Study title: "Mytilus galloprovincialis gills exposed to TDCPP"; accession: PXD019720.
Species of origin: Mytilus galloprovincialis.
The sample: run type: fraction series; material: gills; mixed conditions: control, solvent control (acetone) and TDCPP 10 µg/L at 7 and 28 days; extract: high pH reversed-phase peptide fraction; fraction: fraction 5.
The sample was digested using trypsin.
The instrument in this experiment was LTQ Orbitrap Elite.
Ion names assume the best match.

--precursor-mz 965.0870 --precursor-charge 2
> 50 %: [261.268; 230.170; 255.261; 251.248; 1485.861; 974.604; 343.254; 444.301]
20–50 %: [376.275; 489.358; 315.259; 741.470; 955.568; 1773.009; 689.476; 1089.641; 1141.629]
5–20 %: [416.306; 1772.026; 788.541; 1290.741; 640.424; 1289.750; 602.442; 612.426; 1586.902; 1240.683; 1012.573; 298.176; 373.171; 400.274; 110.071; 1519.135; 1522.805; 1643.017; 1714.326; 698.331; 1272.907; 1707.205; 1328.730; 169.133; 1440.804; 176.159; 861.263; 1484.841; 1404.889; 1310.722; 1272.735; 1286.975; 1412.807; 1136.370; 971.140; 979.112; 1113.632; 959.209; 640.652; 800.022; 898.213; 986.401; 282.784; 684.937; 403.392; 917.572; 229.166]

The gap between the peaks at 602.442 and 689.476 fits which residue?
Difference 87.034, in line with serine (S) (residue mass 87.032).

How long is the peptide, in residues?
A total of 14 residues.

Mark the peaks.
ion	m/z
y1+ +K[+229.1629]	376.28
y2+ +L	489.36
y3+ +I	602.44
y4+ +S	689.48
y5+ +V	788.54
y7+ +GE	974.60
y8+ +D	1089.64
y10+ +TV	1289.75
y12+ +PV	1485.86
y13+ +T	1586.90
b1+ +[+229.1629]-L	343.25
b2+ +T	444.30
b4+ +PV	640.42
b5+ +T	741.47
b7+ +VD	955.57
b8+ +G	1012.57
b9+ +E	1141.63
b10+ +V	1240.68
b12+ +SI	1440.80
y10-NH3+	1272.74
a1+	315.26
a2+	416.31
a4+	612.43
a9+	1113.63
internal TPV	298.18
internal TVDG	373.17
whole tag	230.17

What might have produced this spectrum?
#1 [+229.1629]-LTPVTVDGEVSILK[+229.1629] (99%)

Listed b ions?
b1, b2, b4, b5, b7, b8, b9, b10 and b12.

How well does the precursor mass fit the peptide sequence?
Compared with the calculated m/z (965.0873), the error amounts to -0.3 ppm.

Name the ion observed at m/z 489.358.
The m/z 489.358 peak is y2+, meaning the last 2 residues (LK), charge 1+.